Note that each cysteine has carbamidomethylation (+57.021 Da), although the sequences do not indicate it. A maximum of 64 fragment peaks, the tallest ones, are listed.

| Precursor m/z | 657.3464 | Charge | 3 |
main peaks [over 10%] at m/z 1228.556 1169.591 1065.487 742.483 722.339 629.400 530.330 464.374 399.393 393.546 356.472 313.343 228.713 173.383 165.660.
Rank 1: VLHDQELDDYLVELLR [high, 90%]
Mods: none; Chemical formula: C88H140N22O29; Intensity explained: 61%; Cleavages seen: 4 of 15; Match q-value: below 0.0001; Organism: Ferrimicrobium acidiphilum; Residues the ladder does not order: V1-D9, E13-R16
Annotation:
y4 530.330
y5 629.400
y6 742.483
b9 1065.487
b10 1228.556

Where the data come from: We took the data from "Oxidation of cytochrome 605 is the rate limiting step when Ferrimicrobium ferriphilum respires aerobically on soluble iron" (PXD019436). Sampled organism(s): Ferrimicrobium acidiphilum DSM 19497. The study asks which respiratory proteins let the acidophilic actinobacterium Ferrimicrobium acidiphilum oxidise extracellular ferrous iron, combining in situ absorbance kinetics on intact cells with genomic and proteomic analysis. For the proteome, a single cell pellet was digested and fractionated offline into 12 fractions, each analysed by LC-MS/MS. Recorded for this sample: strain: DSM 19497; material: cells. Peptides were produced with trypsin as the protease. Fragmentation by HCD; spectra measured on Orbitrap Fusion.